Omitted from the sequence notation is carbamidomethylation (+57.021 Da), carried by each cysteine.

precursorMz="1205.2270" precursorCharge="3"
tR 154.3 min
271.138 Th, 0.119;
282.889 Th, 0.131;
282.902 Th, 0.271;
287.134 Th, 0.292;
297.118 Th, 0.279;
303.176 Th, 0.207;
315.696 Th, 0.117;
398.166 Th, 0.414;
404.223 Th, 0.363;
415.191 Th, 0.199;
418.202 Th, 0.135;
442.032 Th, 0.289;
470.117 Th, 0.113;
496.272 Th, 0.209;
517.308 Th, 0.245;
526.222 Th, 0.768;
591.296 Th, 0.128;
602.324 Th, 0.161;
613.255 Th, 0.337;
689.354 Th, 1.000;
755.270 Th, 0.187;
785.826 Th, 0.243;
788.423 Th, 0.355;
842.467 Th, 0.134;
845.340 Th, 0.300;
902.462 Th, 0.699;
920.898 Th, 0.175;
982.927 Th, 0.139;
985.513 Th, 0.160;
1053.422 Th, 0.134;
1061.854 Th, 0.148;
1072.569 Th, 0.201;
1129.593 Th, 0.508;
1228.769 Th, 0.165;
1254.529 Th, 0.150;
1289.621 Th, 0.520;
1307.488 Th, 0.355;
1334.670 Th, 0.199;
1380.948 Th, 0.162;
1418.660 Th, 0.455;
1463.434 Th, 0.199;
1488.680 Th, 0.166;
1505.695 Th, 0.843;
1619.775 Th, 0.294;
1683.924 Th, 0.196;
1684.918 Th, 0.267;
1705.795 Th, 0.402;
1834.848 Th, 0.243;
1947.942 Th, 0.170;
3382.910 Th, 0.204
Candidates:
1. (-17.03)-QTGQQSCYGDQAFVLLESLSECGGLNVGDLTQR	99%
PTMs: cyclisation to pyroglutamate on the N-terminus; Formula: C151H237N43O56S2; Calculated monoisotopic mass: 3612.6461 Da; Bond coverage: 18 of 32; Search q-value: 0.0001; Source protein: Selenoprotein J (selenoj, A0A671Y2R8); Protein positions: 59-91; Taxon: Sparus aurata
Interpreted peaks: y6 at 689.354, y14 at 1505.695, b5 at 526.222, y8 at 902.462, y12 at 1289.621, y11 at 1129.593, y13 at 1418.660, b4 at 398.166, y16 at 1705.795, y3 at 404.223, y7 at 788.423, b12 at 1307.488, b6 at 613.255, int. TGQ at 287.134, y4 at 517.308, y17 at 1834.848, y2 at 303.176, y10 at 1072.569, int. TGQQ at 415.191, b7-H2O at 755.270, y18 at 1947.942, y14-NH3 at 1488.680, int. NVG at 271.138

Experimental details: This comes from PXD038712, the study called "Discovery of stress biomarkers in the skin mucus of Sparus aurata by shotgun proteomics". The sample originates from Sparus aurata. Sample details: material: skin mucus; treatment: repeated net-handling. The sample was digested using trypsin. Tandem mass spectra were obtained on Q Exactive.